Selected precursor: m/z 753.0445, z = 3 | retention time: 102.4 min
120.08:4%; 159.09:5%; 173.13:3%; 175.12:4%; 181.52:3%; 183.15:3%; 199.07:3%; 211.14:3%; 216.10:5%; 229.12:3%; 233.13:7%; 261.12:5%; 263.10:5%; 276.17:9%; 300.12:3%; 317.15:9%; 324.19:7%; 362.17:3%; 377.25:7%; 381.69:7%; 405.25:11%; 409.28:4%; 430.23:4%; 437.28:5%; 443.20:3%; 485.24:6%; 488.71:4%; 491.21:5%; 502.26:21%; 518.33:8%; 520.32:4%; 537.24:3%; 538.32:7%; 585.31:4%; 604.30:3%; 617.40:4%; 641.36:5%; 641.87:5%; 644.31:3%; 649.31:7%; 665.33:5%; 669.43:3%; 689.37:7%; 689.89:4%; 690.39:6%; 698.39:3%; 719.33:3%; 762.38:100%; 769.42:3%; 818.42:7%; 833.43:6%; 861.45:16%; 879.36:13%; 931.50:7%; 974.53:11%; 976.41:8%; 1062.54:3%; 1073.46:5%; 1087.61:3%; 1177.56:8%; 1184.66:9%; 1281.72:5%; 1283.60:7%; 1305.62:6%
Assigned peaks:
* 175.12 = y1
* 276.17 = y2
* 502.26 = y4
* 665.33 = y5
* 762.38 = y6
* 381.69 = y6++
* 861.45 = y7
* 974.53 = y8
* 1087.61 = y9
* 1184.66 = y10
* 1281.72 = y11
* 641.36 = y11++
* 689.89 = y12++
* 263.10 = b2
* 362.17 = b3
* 491.21 = b4
* 604.30 = b5
* 719.33 = b6
* 879.36 = b7
* 976.41 = b8
* 1073.46 = b9
* 1283.60 = b11
* 485.24 = y4-NH3
* 818.42 = y14-H2O++
* 183.15 = internal-PI-CO
* 211.14 = internal-PI
* 229.12 = internal-VE
* 233.13 = internal-PY-CO
* 261.12 = internal-PY
* 405.25 = internal-PPPI
* 518.33 = internal-PPPII
* 617.40 = internal-PPPIIV
* 120.08 = immonium F
* 641.87 = y11++ isotope
* 690.39 = y12++ isotope
What it could be: {"FDVELDC[+57.0215]PPPIIVPYPETR": "very high"}
Modified residues: carbamidomethylation on C7
Formula: C104H157N23O31S
Calculated mass: 2256.1137 Da
Precursor error: -0.9 ppm
Backbone bonds with an ion: 16 of 18
Protein: Alveolin domain containing intermediate filament IMC10 (ALV12, A0A125YHT9)
Residues: 198-216
Taxon: Toxoplasma gondii
Observed mass: 2256.112 Da
Further peaks fit a co-eluting peptide: TVQDMLEWLQSR [z=2] - y5 689.37, y7 931.50, y8 1062.54, y9 1177.56, y10 1305.62

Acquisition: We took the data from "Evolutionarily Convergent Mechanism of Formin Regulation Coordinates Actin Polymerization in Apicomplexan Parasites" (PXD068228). Origin (species): Toxoplasma gondii ME49. The sample: strain: ME49; extract: in-gel tryptic digest. Digestion was done with trypsin. Data acquired on Orbitrap Eclipse.